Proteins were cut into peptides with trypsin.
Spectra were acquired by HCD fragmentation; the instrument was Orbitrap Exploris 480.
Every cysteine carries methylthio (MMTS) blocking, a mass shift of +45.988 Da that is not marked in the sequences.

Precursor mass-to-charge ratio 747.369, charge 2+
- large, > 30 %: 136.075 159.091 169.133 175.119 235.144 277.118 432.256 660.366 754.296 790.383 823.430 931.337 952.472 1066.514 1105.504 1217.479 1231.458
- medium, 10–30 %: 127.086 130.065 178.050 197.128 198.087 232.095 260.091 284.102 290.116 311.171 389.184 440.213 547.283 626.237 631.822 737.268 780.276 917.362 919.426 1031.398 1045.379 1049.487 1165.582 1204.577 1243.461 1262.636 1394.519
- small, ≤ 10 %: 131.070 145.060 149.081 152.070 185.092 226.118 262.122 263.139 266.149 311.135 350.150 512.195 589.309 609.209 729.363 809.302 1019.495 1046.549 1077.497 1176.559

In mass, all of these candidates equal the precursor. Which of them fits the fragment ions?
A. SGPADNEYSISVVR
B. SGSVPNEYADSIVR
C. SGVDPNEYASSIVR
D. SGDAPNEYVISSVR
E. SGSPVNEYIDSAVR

E, which is SGSPVNEYIDSAVR.

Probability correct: 90%
Ion assignments:
mz,ion
175.119,y1
432.256,y4
547.283,y5
660.366,y6
823.430,y7
952.472,y8
1066.514,y9
1165.582,y10
1262.636,y11
631.822,y11 2+
145.060,b2
232.095,b3
1049.487,y9-NH3
311.135,b4-H2O
311.171,PVN internal
440.213,PVNE internal
136.075,imm. Y